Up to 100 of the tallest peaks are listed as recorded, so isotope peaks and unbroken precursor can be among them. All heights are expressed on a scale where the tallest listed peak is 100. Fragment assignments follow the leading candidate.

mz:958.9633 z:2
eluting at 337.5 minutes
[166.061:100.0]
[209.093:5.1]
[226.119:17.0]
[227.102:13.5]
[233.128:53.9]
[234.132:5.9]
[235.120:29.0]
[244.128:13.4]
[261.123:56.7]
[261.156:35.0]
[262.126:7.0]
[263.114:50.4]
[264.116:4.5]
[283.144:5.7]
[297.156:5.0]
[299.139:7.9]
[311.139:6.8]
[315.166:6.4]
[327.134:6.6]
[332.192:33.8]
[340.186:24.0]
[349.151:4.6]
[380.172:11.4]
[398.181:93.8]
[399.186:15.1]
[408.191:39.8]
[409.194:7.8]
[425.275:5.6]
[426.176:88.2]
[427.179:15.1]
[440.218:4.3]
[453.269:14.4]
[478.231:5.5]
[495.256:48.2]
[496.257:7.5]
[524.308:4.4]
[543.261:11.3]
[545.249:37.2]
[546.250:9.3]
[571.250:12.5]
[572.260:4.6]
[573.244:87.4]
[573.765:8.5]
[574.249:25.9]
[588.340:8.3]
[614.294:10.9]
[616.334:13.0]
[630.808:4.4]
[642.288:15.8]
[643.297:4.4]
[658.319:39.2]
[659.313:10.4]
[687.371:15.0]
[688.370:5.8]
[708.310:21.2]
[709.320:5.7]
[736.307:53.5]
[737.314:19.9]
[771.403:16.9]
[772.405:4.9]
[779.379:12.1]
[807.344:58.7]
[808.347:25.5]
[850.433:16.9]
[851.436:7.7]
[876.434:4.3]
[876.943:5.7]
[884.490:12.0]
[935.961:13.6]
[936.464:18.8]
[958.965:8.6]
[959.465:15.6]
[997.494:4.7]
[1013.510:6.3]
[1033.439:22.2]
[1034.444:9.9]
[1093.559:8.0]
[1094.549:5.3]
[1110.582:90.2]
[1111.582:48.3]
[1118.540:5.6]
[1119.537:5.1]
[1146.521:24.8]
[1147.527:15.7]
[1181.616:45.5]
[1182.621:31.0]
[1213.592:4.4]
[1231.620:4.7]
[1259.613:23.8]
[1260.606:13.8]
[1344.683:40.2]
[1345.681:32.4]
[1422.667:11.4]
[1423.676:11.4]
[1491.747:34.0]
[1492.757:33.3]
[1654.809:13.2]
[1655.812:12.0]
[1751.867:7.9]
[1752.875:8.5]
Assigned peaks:
mz,ion
166.06,b1
398.18,a3
1110.58,y9
426.18,b3
573.24,b4
807.34,b6
261.12,internal PY
233.13,internal PY-CO
736.31,b5
263.11,b2
1111.58,y9 M+1
495.26,y4
1181.62,y10
1344.68,y11
408.19,internal PYF
658.32,y5
545.25,a4
261.16,y2
1491.75,y12
332.19,y3
1492.76,y12 M+1
1345.68,y11 M+1
1182.62,y10 M+1
235.12,a2
574.25,b4 M+1
808.35,b6 M+1
1146.52,b9
340.19,internal PEL
1259.61,b10
1033.44,b8
708.31,a5
737.31,b5 M+1
771.40,y6
642.29,internal PYFYA
1147.53,b9 M+1
959.47,precursor²⁺ M+1
399.19,a3 M+1
427.18,b3 M+1
453.27,internal PELL
1260.61,b10 M+1
227.10,internal PE
244.13,y2-NH3
1654.81,y13
616.33,internal PELLY
571.25,internal PYFY
884.49,y7
1655.81,y13 M+1
1422.67,b11
1423.68,b11 M+1
1034.44,b8 M+1
546.25,a4 M+1
958.97,precursor²⁺
573.77,b9²⁺
1752.88,y14 M+1
1093.56,y9-NH3
299.14,internal YY-CO
1751.87,y14
409.19,internal PYF M+1
496.26,y4 M+1
262.13,internal PY M+1
311.14,internal YF
327.13,internal YY
315.17,y3-NH3
234.13,internal PY-CO M+1
876.94,y14²⁺ M+1
283.14,internal YF-CO
709.32,a5 M+1
478.23,y4-NH3
209.09,internal PE-H2O
772.41,y6 M+1
1231.62,a10
349.15,internal YAN
264.12,b2 M+1
643.30,internal PYFYA M+1
876.43,y14²⁺
440.22,internal LYY
Sequences that fit:
#1 [+27.9949]-HPYFYAPELLYYANK, probability 0.80
Neutral mass: 1915.912 Da

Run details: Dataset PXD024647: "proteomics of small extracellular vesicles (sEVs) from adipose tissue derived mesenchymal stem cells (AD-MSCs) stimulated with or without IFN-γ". The sample is from Homo sapiens. Passage 4 cells conditioned serum-free 48 h; supernatant cleared, 0.22 µm filtered, ultracentrifuged at 210,000 g and PBS-washed; DTT/iodoacetamide, trypsin digestion; nanoLC (L-column2 ODS, 50 cm) on Q Exactive Plus, Mascot and Scaffold spectral counting. The sample: strain: adipose tissue-derived mesenchymal stem cells (passage 4); material: small extracellular vesicles from culture supernatant; treatment: interferon gamma pre-conditioning; medium: serum-free advanced DMEM with GlutaMAX; time: 48 h conditioning; extract: ultracentrifugation-enriched small extracellular vesicles, tryptic digest. Proteolysis: trypsin.